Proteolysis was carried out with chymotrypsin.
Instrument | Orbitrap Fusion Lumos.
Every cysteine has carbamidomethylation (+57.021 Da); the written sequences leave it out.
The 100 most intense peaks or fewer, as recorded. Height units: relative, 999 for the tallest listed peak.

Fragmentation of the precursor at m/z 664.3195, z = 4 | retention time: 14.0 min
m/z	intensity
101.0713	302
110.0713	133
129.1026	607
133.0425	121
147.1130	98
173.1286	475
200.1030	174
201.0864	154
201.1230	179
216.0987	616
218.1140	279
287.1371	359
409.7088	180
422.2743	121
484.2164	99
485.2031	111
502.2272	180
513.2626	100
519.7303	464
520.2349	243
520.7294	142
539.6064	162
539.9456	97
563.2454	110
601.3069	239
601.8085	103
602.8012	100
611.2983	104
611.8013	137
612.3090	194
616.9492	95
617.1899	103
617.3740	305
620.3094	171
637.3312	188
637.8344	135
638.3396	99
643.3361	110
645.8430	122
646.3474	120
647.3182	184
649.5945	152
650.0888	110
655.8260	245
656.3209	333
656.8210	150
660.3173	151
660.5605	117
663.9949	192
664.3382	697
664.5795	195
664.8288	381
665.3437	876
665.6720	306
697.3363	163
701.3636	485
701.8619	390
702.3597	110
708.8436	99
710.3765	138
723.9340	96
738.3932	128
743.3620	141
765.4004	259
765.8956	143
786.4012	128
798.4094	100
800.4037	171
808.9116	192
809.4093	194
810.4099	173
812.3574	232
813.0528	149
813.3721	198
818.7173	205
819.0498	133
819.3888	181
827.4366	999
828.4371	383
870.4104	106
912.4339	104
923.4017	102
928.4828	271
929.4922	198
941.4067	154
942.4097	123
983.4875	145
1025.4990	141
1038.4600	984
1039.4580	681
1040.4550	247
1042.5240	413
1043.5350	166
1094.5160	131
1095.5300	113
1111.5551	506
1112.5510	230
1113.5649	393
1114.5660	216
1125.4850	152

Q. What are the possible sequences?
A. TVKETVCPRTTQQSPEDCDFKK [99%]

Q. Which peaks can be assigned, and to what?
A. 101.0713 (immonium Q), 129.1026 (y1-H2O), 133.0425 (immonium C(cam)), 147.1130 (y1), 173.1286 (a2), 201.1230 (b2), 409.7088 (b7 2+), 422.2743 (y3), 513.2626 (int(VCPR)), 519.7303 (y8 2+), 520.2349 (y8 2+ iso1), 539.6064 (b14 3+), 539.9456 (b14 3+ iso1), 563.2454 (y9 2+), 617.1899 (int(PEDCD)), 637.3312 (b11 2+), 637.8344 (b11 2+ iso1), 638.3396 (b11 2+ iso2), 697.3363 (y5), 701.3636 (b12 2+), 701.8619 (b12 2+ iso1), 702.3597 (b12 2+ iso2), 765.4004 (b13 2+), 765.8956 (b13 2+ iso1), 800.4037 (b7-H2O), 808.9116 (b14 2+), 809.4093 (b14 2+ iso1), 812.3574 (y6), 818.7173 (y20 3+), 819.0498 (y20 3+ iso1), 819.3888 (y20 3+ iso2), 870.4104 (y14 2+), 923.4017 (y7-H2O), 941.4067 (y7), 942.4097 (y7 iso1), 1038.4600 (y8), 1039.4580 (y8 iso1), 1040.4550 (y8 iso2), 1125.4850 (y9)

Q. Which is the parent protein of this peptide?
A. Cathelicidin antimicrobial peptide (CAMP, P49913), residues 80 to 101.

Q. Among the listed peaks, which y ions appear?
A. y1, y3, y5, y6, y7, y8, y9, y14 and y20.